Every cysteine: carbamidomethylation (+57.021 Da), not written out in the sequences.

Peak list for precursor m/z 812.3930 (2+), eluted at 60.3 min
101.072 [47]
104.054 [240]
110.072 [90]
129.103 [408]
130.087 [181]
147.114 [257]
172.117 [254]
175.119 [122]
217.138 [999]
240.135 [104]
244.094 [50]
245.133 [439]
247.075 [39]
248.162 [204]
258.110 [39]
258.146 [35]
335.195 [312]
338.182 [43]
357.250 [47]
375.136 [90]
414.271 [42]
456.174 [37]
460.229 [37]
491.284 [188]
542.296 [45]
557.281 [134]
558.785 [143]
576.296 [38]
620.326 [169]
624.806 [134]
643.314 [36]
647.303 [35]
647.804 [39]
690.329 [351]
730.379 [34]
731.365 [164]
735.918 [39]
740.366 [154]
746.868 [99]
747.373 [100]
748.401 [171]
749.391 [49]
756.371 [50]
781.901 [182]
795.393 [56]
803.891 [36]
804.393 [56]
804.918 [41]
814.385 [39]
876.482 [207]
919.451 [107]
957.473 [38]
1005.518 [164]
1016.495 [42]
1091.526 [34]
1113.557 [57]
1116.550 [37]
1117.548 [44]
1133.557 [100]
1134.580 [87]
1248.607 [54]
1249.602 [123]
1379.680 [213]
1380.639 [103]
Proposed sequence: MIMDQEKQEGVSTK (confidence 99%)
Elemental formula: C66H114N18O25S2; Calculated mass: 1622.7644 Da; Share of listed intensity explained: 67%; From protein: General transcription factor 3C polypeptide 1 (GTF3C1, Q12789); Protein positions: 640-653; Protein's organism: Homo sapiens; Precursor neutral mass: 1622.771 Da; Order not shown by the fragments: D4-Q5, K7-Q8, G10-V11
Annotation: 217.138 is a(2), 245.133 is b(2), 129.103 is y(1)-18, 690.329 is y(12)^2+, 335.195 is y(3), 147.114 is y(1), 104.054 is imm(M), 876.482 is y(8), 248.162 is y(2), 491.284 is y(5), 130.087 is y(1)-17, 620.326 is y(6), 731.365 is y(7)-17, 1005.518 is y(9), 558.785 is y(10)-17^2+, 624.806 is y(11)^2+, 240.135 is EK-18 internal, 747.373 is y(13)^2+ iso1, 746.868 is y(13)^2+, 375.136 is MDQ internal, 804.393 is prec-17^2+ iso1, 1248.607 is y(11), 244.094 is DQ internal, 101.072 is imm(Q), 1117.548 is y(10)-17 iso1, 247.075 is MD internal, 258.110 is QE internal, 1116.550 is y(10)-17, 803.891 is prec-17^2+, 258.146 is EK internal, 730.379 is y(7)-18

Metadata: The analysed material came from Homo sapiens. Recorded for this sample: material: cell line; strain: IOSE397. For digestion, trypsin was used. The fragments were produced by HCD.